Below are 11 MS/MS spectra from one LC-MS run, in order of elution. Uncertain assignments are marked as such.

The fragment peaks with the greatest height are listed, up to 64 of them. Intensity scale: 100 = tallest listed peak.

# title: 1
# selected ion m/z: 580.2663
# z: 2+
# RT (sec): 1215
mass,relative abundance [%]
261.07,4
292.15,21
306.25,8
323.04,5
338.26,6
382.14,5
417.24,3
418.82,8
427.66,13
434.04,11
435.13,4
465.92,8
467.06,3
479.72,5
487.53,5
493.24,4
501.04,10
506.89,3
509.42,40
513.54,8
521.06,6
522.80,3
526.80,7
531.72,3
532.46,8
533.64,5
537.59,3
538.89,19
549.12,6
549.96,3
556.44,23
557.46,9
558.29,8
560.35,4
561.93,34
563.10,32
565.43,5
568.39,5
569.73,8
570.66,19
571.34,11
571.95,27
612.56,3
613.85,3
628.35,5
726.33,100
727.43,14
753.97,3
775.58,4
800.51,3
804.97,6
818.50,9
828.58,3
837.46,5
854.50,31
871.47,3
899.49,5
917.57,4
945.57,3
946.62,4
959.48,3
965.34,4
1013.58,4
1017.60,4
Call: unidentified

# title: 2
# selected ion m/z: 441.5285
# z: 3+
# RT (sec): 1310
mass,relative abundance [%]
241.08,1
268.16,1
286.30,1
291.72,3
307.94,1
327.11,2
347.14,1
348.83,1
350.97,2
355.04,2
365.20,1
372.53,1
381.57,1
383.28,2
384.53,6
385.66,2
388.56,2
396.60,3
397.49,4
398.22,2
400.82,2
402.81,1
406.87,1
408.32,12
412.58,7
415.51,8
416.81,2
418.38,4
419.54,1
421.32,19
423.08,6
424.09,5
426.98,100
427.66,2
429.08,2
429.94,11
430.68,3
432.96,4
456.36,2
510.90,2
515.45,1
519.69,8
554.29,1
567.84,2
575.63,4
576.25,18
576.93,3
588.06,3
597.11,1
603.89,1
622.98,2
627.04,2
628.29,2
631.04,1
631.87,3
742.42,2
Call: no reliable match

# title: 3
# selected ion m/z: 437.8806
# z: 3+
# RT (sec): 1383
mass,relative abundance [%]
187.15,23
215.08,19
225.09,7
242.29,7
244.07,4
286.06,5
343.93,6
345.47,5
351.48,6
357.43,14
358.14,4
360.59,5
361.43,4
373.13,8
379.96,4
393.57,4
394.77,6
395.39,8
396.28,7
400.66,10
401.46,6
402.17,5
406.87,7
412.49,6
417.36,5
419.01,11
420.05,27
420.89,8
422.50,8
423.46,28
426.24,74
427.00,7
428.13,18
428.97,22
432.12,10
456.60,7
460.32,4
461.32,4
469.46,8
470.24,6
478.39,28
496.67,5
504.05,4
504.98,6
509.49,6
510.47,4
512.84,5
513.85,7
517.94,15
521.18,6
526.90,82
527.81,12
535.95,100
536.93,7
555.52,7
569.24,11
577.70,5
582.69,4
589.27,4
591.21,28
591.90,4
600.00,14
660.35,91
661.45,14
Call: unknown

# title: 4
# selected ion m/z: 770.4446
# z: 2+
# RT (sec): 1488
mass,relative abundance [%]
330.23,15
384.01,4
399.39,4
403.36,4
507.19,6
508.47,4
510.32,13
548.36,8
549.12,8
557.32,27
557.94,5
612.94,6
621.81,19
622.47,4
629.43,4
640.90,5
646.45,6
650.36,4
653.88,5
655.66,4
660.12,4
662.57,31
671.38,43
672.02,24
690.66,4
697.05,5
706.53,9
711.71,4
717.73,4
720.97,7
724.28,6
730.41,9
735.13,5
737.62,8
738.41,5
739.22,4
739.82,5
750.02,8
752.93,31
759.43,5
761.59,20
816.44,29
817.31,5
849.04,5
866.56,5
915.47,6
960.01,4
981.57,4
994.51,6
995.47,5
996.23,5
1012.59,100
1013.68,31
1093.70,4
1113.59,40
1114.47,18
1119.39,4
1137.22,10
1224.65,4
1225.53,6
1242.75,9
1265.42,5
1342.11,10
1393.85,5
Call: none found

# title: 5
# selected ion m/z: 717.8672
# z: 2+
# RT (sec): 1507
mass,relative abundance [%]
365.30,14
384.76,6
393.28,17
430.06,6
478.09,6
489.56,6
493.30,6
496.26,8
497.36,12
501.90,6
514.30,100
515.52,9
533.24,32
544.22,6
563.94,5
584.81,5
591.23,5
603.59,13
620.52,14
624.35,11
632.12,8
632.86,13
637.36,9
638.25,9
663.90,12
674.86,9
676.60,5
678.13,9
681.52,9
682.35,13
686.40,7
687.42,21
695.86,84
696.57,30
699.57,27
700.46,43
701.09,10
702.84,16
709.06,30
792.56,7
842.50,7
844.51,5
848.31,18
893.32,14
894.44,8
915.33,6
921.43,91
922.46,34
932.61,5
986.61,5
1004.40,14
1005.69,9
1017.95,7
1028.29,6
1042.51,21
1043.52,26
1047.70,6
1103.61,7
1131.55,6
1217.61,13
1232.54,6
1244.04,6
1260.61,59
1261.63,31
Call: unassigned

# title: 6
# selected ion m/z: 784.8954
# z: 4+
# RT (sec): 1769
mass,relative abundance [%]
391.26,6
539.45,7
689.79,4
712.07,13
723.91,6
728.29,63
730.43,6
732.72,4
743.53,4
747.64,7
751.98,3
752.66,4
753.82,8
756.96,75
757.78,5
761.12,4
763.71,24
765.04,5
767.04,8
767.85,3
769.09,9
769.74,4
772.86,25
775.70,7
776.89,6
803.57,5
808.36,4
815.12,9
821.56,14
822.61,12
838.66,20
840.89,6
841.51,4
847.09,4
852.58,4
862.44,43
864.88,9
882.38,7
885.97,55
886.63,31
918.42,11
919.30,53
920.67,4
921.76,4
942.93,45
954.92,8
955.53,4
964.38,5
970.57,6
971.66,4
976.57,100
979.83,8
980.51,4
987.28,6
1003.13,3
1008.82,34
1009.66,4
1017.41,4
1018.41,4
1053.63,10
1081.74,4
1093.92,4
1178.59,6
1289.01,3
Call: IPTAVAAAQSGYM[Oxidation]EDRRPAAGADPYLVSSR [low, 45%]; else other [low, 55%]
Fragment annotation: 772.86 = b23+++, 808.36 = y15++, 815.12 = y22+++, 821.56 = y7, 838.66 = y23+++, 862.44 = y24+++, 885.97 = y25+++, 918.42 = y8-H2O, 942.93 = y27+++, 976.57 = y28+++, 1008.82 = y29+++

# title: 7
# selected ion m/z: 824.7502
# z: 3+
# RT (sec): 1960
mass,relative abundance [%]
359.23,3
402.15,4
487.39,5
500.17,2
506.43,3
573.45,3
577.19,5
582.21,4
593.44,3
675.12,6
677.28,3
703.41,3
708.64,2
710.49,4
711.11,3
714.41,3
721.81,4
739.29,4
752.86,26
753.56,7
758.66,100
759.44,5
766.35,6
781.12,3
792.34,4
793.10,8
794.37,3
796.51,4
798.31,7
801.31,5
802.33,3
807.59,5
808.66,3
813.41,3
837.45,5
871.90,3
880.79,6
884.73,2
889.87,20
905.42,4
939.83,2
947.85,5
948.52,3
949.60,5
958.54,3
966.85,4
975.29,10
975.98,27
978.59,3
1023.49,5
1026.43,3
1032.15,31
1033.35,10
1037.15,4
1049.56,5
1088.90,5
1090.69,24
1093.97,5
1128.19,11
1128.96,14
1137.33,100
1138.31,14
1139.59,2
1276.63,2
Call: AKPILGDWNGSGLHTNFSTEATR [very high, 99%]
Precursor error: +3.8 ppm | Bond coverage: 9 of 22
Fragment annotation: 577.19 = y5, 752.86 = y21-NH3+++ or y21-H2O+++, 758.66 = y21+++, 796.51 = y15++, 889.87 = y16++, 948.52 = b18++, 975.29 = y18++, 1026.43 = y9, 1032.15 = y19++, 1128.19 = y21-H2O++, 1137.33 = y21++, 1139.59 = b11, 1276.63 = y11

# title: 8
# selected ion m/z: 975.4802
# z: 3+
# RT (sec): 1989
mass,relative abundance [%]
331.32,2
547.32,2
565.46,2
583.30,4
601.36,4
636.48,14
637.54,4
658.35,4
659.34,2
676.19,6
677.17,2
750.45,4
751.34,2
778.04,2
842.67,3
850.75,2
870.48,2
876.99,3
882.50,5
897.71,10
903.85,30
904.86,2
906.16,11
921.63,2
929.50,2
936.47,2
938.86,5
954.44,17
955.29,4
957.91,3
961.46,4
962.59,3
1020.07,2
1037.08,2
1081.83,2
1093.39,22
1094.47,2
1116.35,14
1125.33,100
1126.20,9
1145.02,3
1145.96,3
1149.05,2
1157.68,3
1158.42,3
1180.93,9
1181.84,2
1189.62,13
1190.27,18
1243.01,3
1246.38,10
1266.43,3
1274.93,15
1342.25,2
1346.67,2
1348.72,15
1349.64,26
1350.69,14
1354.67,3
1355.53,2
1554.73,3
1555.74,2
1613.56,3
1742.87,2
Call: TDC[Carbamidomethyl]GLEPLVEGAKGEQM[Oxidation]TAGLDGYIKR [very high, 99%]
Precursor error: +4.5 ppm | Bond coverage: 10 of 26
Fragment annotation: 636.48 = y5, 637.54 = y5 13C, 676.19 = b6, 677.17 = b6 13C, 750.45 = y21+++, 778.04 = y14++, 903.85 = y25+++, 906.16 = y17++, 957.91 = b18-H2O++, 961.46 = y18-H2O++, 1020.07 = y19++, 1093.39 = y10, 1094.47 = y10 13C, 1116.35 = y21-H2O++ or y21-NH3++, 1125.33 = y21++, 1145.02 = b22++, 1180.93 = y22-H2O++ or y22-NH3++, 1189.62 = y22++, 1246.38 = y23++, 1274.93 = y24++, 1354.67 = y25++, 1554.73 = y14, 1555.74 = y14 13C

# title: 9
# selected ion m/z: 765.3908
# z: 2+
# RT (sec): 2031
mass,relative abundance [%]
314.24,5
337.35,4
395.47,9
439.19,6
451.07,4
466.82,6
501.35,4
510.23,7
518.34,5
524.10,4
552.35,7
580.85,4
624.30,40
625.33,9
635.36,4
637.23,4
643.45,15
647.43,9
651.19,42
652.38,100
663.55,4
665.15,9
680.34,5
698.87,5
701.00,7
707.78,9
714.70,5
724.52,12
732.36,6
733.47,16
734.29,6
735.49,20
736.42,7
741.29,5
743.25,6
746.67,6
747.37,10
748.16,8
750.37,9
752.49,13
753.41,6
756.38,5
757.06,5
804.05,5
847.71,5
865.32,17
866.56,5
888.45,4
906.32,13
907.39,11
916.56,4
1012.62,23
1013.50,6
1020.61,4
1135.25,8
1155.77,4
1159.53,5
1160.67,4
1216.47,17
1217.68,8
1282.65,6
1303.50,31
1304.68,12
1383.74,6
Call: none found

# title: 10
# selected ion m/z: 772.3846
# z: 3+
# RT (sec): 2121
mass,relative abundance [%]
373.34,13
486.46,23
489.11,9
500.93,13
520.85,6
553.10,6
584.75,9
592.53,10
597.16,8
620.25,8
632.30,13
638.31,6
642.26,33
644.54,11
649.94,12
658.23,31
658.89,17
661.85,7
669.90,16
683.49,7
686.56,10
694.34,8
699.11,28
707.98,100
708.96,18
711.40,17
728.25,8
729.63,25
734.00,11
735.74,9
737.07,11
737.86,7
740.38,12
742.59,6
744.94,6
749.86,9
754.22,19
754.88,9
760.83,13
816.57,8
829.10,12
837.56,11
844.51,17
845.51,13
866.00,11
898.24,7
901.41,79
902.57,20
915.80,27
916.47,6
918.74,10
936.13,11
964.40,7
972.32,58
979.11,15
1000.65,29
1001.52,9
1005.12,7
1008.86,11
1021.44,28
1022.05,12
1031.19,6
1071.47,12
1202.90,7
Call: no reliable match

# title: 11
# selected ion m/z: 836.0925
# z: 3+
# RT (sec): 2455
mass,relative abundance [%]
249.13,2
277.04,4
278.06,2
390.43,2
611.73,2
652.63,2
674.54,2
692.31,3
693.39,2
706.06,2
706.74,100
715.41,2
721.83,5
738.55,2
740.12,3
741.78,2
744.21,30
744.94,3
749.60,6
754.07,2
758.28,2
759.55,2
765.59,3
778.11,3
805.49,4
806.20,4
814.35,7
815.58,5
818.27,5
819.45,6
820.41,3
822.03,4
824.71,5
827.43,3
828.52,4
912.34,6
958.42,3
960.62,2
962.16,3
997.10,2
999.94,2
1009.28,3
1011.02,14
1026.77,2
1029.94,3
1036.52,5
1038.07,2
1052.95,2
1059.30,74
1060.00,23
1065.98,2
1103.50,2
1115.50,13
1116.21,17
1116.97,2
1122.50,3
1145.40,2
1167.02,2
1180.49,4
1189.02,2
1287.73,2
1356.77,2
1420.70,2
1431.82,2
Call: FELPPVEEFDAEPLQAYVEKR [high, 90%]
Precursor error: +5.1 ppm | Bond coverage: 5 of 20
Fragment annotation: 277.04 = b2, 706.74 = y18+++, 744.21 = y19+++, 765.59 = y6, 912.34 = y15++, 962.16 = y16++, 1059.30 = y18++, 1115.50 = y19++

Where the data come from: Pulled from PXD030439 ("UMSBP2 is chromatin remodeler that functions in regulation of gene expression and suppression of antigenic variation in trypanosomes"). Organism(s): Trypanosoma brucei. The study examines whether the Trypanosoma brucei zinc-finger protein UMSBP2 acts as a chromatin remodeler. Proteins binding UMSBP2 were captured from cell lysate on an affinity column carrying UMSBP2, eluted with high salt, separated by SDS-PAGE, and gel bands were identified by LC-MS/MS. The sample: material: cell lysate; treatment: affinity pull-down with TbUMSBP2 bait; extract: high-salt eluate, SDS-PAGE gel band, tryptic digest. Protease for the digest: trypsin. Spectra were acquired by CID fragmentation; the instrument was LTQ Orbitrap. Fragment tolerance: 0.5 m/z.